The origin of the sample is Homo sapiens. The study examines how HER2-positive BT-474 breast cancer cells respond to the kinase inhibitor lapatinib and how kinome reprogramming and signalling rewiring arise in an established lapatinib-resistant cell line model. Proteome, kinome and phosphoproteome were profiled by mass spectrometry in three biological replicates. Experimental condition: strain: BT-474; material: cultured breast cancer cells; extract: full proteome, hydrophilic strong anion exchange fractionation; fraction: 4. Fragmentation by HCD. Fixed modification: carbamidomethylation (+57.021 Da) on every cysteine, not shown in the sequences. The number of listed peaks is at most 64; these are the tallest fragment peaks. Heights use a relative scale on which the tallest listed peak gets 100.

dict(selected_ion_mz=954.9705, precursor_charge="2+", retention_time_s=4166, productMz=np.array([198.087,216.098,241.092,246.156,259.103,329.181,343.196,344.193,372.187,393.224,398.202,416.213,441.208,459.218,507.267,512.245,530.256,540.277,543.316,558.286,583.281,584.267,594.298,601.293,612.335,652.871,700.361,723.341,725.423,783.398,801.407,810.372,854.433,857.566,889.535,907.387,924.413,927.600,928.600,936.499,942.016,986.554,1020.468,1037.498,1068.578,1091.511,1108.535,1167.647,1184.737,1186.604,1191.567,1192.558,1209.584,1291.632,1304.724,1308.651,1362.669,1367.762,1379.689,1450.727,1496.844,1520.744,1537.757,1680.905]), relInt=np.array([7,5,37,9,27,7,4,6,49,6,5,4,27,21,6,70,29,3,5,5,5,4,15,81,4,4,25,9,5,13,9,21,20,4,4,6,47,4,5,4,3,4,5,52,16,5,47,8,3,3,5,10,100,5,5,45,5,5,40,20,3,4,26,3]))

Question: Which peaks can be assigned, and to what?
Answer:
246.16: y2 +AR
393.22: y3 +F
507.27: y4 +N
594.30: y5 +S
723.34: y6 +E
810.37: y7 +S
924.41: y8 +N
1037.50: y9 +L
1108.54: y10 +A
1209.58: y11 +T
1308.65: y12 +V
1379.69: y13 +A
1450.73: y14 +A
1537.76: y15 +S
259.10: b2 +[Carbamyl]-SQ
372.19: b3 +L
459.22: b4 +S
530.26: b5 +A
601.29: b6 +A
700.36: b7 +V
801.41: b8 +T
1186.60: b12
907.39: y8-NH3
1020.47: y9-NH3
1091.51: y10-NH3
1191.57: y11-H2O
1192.56: y11-NH3
1291.63: y12-NH3
1362.67: y13-NH3
1520.74: y15-NH3
241.09: b2-H2O
441.21: b4-H2O
512.25: b5-H2O
583.28: b6-H2O
584.27: b6-NH3
783.40: b8-H2O
854.43: b9-H2O
344.19: a3
329.18: internal QLS
343.20: internal LSAA

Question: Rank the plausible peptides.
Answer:
* [Carbamyl]-SQLSAAVTALNSESNFAR | 0.99

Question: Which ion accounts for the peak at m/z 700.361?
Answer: What appears at m/z 700.361 is b7, namely the first 7 residues (SQLSAAV), charge 1+.

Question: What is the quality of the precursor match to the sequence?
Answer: A theoretical m/z of 954.9741 puts the error at -3.8 ppm.

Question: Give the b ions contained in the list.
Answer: b2, b3, b4, b5, b6, b7, b8 and b12.